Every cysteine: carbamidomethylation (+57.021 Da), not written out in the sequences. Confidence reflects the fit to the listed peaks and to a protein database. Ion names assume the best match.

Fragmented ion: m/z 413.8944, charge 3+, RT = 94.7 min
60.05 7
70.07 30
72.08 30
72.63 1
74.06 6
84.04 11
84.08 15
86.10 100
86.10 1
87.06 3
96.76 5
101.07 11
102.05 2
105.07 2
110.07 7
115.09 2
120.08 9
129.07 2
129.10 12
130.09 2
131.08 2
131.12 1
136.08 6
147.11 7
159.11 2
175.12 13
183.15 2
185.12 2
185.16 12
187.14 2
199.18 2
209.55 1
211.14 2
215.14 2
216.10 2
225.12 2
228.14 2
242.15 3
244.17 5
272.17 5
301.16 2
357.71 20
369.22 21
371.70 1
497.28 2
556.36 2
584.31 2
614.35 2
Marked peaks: S immonium at 60.05, P immonium at 70.07, T immonium at 74.06, E-H2O immonium at 84.04, L/I immonium at 86.10, Q immonium at 101.07, E immonium at 102.05, y1 at 175.12, y3^2+ at 185.12, int(TL-CO) at 187.14, int(TL) at 215.14, int(SQ) at 216.10, b2-NH3 at 225.12, b2 at 242.15, y2 at 272.17, y3 at 369.22, y4 at 497.28, y5 at 584.31
ID: LQEATLSQPPR (0.99)
Chemical formula: C53H90N16O18 | Mass error: -0.4 ppm | Matched intensity: 58% | Cleavages seen: 6 of 10 | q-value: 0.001 | Source protein: HP domain-containing protein (TRIADDRAFT_29352, B3S5C5) | Precursor neutral mass: 1238.661 Da | Stretches of unproven order: L1-Q2, E3-L6

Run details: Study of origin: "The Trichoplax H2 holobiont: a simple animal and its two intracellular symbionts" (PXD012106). Organism of origin: Trichoplax sp. H2. Sample conditions: material: whole animals. The proteins had been digested by trypsin. MS instrument: Q Exactive | fragmentation: HCD.